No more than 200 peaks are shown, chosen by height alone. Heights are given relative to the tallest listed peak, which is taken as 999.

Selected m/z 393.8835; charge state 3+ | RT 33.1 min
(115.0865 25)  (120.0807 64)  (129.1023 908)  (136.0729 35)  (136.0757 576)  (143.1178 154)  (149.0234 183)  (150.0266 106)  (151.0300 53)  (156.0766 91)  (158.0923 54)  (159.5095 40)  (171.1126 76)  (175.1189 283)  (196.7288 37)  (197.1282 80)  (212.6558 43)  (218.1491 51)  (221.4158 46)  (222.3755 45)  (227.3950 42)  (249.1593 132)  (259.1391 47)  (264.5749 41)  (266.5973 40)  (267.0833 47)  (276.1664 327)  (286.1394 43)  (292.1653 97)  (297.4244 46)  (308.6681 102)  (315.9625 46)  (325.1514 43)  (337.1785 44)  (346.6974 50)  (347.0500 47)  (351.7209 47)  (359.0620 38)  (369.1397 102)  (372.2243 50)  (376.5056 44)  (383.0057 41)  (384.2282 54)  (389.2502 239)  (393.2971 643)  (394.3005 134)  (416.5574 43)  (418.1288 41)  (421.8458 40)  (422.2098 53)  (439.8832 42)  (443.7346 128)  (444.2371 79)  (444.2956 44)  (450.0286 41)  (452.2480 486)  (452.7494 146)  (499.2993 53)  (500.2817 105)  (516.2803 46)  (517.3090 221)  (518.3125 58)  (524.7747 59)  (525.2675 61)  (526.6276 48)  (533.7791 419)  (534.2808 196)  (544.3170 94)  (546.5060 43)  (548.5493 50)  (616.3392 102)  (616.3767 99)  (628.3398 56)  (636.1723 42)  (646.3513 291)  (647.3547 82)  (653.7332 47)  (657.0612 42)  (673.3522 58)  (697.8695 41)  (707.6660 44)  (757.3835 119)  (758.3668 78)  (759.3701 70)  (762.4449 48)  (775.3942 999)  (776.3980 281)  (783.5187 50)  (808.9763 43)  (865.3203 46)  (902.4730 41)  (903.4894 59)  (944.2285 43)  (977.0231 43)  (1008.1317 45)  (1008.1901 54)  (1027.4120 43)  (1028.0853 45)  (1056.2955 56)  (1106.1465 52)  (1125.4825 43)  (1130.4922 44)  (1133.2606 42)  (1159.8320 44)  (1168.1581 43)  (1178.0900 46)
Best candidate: LYKEEQITR
Confidence: 0.99
Competing matches: none
Modified residues: none
Error: -0.7 ppm
Share of listed intensity explained: 51%
Cleavages seen: 8 of 8
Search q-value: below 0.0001
Order not fixed by the main ion series: none
Matched peaks: 136.08: imm(Y) | 158.09: y1-17 | 175.12: y1 | 249.16: a2 | 276.17: y2 | 292.17: int. YK | 372.22: y3-17 | 389.25: y3 | 443.73: b7-18^2+ | 444.24: b7-18^2+ iso1 | 452.25: y7^2+ | 452.75: y7^2+ iso1 | 499.30: y4-18 | 500.28: y4-17 | 516.28: b4-18 | 517.31: y4 | 518.31: y4 iso1 | 524.77: y8-18^2+ | 525.27: y8-17^2+ | 533.78: y8^2+ | 534.28: y8^2+ iso1 | 628.34: y5-18 | 646.35: y5 | 647.35: y5 iso1 | 757.38: y6-18 | 758.37: y6-17 | 759.37: y6-17 iso1 | 775.39: y6 | 776.40: y6 iso1 | 903.49: y7

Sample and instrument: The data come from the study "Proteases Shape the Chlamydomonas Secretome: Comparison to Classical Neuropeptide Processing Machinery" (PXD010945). The sample under study is from Chlamydomonas reinhardtii. Experimental condition: material: soluble secretome of mating gametes; extract: SDS-PAGE gel slice, tryptic digest. The enzyme used for digestion was trypsin. MS used: Orbitrap Fusion.